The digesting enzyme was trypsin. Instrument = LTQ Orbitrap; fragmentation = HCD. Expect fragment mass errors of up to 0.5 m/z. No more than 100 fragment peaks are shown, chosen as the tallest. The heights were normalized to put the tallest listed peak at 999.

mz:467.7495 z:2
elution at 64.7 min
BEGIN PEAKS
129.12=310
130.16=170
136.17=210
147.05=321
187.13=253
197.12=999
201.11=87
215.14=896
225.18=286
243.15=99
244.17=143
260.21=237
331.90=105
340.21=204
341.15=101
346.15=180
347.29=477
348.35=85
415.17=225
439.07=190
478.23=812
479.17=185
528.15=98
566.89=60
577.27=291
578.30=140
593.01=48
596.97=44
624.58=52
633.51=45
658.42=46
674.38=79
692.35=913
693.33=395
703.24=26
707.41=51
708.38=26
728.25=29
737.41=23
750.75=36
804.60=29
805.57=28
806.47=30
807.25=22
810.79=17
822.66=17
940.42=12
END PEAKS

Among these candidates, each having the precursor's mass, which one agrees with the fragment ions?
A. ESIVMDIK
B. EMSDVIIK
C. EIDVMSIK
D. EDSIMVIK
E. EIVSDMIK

Option C.

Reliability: very high, 99%
Explained peaks: [(147.05, "y1"), (260.21, "y2"), (347.29, "y3"), (478.23, "y4"), (577.27, "y5"), (692.35, "y6"), (243.15, "b2"), (129.12, "y1-H2O"), (674.38, "y6-H2O"), (225.18, "b2-H2O"), (340.21, "b3-H2O"), (215.14, "a2"), (479.17, "y4 isotope"), (578.30, "y5 isotope"), (693.33, "y6 isotope")]